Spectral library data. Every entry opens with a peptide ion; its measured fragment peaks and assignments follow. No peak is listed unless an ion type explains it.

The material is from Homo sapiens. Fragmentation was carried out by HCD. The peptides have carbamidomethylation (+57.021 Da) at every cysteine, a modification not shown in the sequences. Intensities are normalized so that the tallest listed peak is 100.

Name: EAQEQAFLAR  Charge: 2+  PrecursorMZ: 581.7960
[
  120.081 | 22 (imm F)
  158.092 | 11 (y1-NH3)
  173.092 | 17 (a2)
  175.119 | 61 (y1)
  183.076 | 37 (b2-H2O)
  200.103 | 18 (int. AQ)
  219.112 | 4 (int. AF)
  229.130 | 10 (y2-NH3)
  240.098 | 34 (int. QE-H2O)
  246.156 | 53 (y2)
  258.108 | 21 (int. QE)
  311.135 | 81 (b3-H2O)
  329.146 | 6 (b3)
  359.239 | 63 (y3)
  440.178 | 24 (b4-H2O)
  472.751 | 23 (y8-H2O^2)
  506.309 | 86 (y4)
  577.346 | 100 (y5)
  639.270 | 6 (b6-H2O)
  688.379 | 18 (y6-NH3)
  705.403 | 63 (y6)
  816.437 | 20 (y7-H2O)
  834.445 | 67 (y7)
]
Estimated confidence: 99%

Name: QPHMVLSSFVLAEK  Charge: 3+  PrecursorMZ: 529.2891
[
  110.073 | 13 (imm H)
  120.083 | 100 (imm F)
  129.104 | 25 (y1-H2O)
  130.088 | 15 (y1-NH3)
  147.115 | 29 (y1)
  185.131 | 12 (int. LA)
  185.167 | 14 (int. VL-CO)
  213.163 | 14 (int. VL)
  219.152 | 14 (int. FV-CO)
  247.146 | 11 (int. FV)
  258.149 | 23 (y2-H2O)
  269.110 | 20 (int. HM)
  276.159 | 28 (y2)
  288.145 | 11 (b5-H2O^2)
  334.180 | 10 (int. SFV)
  345.172 | 24 (b3-H2O)
  346.154 | 31 (b3-NH3)
  347.197 | 61 (y3)
  363.181 | 13 (b3)
  368.180 | 18 (int. HMV)
  460.283 | 98 (y4)
  476.214 | 33 (b4-H2O)
  477.199 | 47 (b4-NH3)
  481.265 | 11 (int. HMVL)
  494.223 | 12 (b4)
  559.353 | 79 (y5)
  575.284 | 39 (b5-H2O)
  576.269 | 87 (b5-NH3)
  593.295 | 27 (b5)
  688.372 | 13 (b6-H2O)
  689.355 | 32 (b6-NH3)
  706.425 | 43 (y6)
  775.404 | 10 (b7-H2O)
  793.456 | 39 (y7)
  862.436 | 16 (b8-H2O)
  880.487 | 53 (y8)
]
Estimated confidence: 99%

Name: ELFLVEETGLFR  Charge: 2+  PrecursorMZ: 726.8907
[
  102.055 | 8 (a1)
  120.081 | 95 (imm F)
  175.119 | 13 (y1)
  201.123 | 10 (int. VE-CO)
  215.139 | 54 (a2)
  225.123 | 9 (b2-H2O)
  229.118 | 12 (int. VE)
  233.165 | 25 (int. LF-CO)
  243.133 | 64 (b2)
  261.160 | 19 (int. LF)
  305.161 | 4 (y2-NH3)
  322.187 | 4 (y2)
  342.204 | 4 (int. LVE)
  372.192 | 20 (b3-H2O)
  390.203 | 46 (b3)
  435.272 | 3 (y3)
  485.277 | 3 (b4-H2O)
  492.290 | 13 (y4)
  503.287 | 5 (b4)
  593.338 | 24 (y5)
  722.381 | 29 (y6)
  833.410 | 9 (y7-H2O)
  851.425 | 100 (y7)
  950.493 | 99 (y8)
  1063.578 | 33 (y9)
  1210.641 | 22 (y10)
]
Estimated confidence: 99%

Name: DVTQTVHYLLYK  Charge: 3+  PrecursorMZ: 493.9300
[
  110.072 | 8 (imm H)
  129.103 | 13 (y1-H2O)
  130.087 | 7 (y1-NH3)
  136.076 | 14 (imm Y)
  147.113 | 14 (y1)
  187.108 | 100 (a2)
  215.103 | 13 (b2)
  310.177 | 16 (y2)
  313.151 | 5 (int. TQT-H2O)
  331.162 | 5 (int. TQT)
  414.215 | 3 (int. HYL)
  418.738 | 5 (y6^2)
  423.261 | 6 (y3)
  518.797 | 5 (y8^2)
  527.298 | 5 (int. HYLL)
  536.345 | 5 (y4)
  573.822 | 6 (y9-H2O^2)
  624.345 | 5 (y10-H2O^2)
  633.353 | 18 (y10^2)
  699.406 | 12 (y5)
  836.472 | 15 (y6)
  935.544 | 7 (y7)
  1036.584 | 12 (y8)
]
Estimated confidence: 90%